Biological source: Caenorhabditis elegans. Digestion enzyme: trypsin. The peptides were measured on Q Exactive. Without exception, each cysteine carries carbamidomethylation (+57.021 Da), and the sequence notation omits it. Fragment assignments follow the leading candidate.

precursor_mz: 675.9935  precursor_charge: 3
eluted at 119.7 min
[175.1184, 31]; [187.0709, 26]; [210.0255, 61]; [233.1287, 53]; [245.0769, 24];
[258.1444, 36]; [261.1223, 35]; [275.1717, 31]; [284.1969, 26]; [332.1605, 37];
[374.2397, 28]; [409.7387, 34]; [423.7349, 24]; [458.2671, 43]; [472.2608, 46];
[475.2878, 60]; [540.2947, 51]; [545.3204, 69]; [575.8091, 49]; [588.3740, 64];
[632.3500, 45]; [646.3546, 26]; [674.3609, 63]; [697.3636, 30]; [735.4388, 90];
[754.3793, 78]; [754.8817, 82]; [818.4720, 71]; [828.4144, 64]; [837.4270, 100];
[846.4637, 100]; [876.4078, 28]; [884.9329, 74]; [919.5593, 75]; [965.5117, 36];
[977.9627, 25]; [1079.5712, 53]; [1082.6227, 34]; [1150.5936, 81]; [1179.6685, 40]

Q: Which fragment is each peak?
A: 175.1184 y1 +R, 545.3204 y4 +WLA, 674.3609 y5 +E, 837.4270 y6 +Y, 965.5117 y7 +K, 1079.5712 y8 +N, 540.2947 y8++, 1150.5936 y9 +A, 575.8091 y9++, 632.3500 y10++ +I, 754.3793 y12++ +DE, 884.9329 y14++ +NF, 977.9627 y16++ +GE, 876.4078 y14-NH3++, 754.8817 y12++ iso1

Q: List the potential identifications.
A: AGENFDEIANKYEWLAR, probability 0.99

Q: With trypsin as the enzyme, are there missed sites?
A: n = 1; after K11.